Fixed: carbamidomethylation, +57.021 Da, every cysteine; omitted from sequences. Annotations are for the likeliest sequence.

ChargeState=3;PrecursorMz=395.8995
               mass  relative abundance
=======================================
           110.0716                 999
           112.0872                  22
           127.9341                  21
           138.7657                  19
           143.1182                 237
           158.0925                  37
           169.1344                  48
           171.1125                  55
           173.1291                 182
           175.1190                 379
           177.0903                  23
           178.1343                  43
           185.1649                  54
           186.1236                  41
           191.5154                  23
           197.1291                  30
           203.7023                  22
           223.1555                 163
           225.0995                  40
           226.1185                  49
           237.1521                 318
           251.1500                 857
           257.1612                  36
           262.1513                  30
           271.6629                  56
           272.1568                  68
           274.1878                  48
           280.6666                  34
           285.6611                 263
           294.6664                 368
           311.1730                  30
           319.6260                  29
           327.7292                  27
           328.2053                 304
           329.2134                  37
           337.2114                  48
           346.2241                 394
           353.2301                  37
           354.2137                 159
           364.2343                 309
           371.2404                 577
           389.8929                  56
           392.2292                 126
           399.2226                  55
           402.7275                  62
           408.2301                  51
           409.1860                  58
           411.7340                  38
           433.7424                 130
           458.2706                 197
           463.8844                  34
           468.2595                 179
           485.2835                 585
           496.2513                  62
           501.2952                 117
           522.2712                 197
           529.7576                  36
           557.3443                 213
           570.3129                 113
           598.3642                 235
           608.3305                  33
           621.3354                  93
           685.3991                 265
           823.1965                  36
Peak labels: imm H at 110.07 | imm R-NH3 at 112.09 | y1-NH3 at 158.09 | int PV-CO at 169.13 | y1 at 175.12 | y3 2+ at 186.12 | int PV at 197.13 | a2 at 223.16 | int HS at 225.10 | b2 at 251.15 | y2-NH3 at 257.16 | y2 at 274.19 | b5-H2O 2+ at 285.66 | b5 2+ at 294.67 | int NPV at 311.17 | b3-H2O at 346.22 | y3-H2O at 353.23 | y3-NH3 at 354.21 | b3 at 364.23 | y3 at 371.24 | precursor-H2O 3+ at 389.89 | b7-H2O 2+ at 399.22 | y7-H2O 2+ at 402.73 | b7 2+ at 408.23 | y7 2+ at 411.73 | y4-NH3 at 468.26 | y4 at 485.28 | b4 at 501.30 | b5-H2O at 570.31 | y5 at 598.36 | y6 at 685.40
Matches:
#1 HLIHSLNPVR: firm, 99%
Mods: none | Chemical formula: C53H88N18O13 | Calculated monoisotopic mass: 1184.6778 Da | Precursor error: -1.0 ppm | Share of listed intensity explained: 69% | Bond coverage: 8 of 9 | Species: Homo sapiens | Observed mass: 1184.677 Da | Order not shown by the fragments: H1-L2

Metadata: The sample analysed here came from Homo sapiens. The technique used to fragment the peptides was HCD.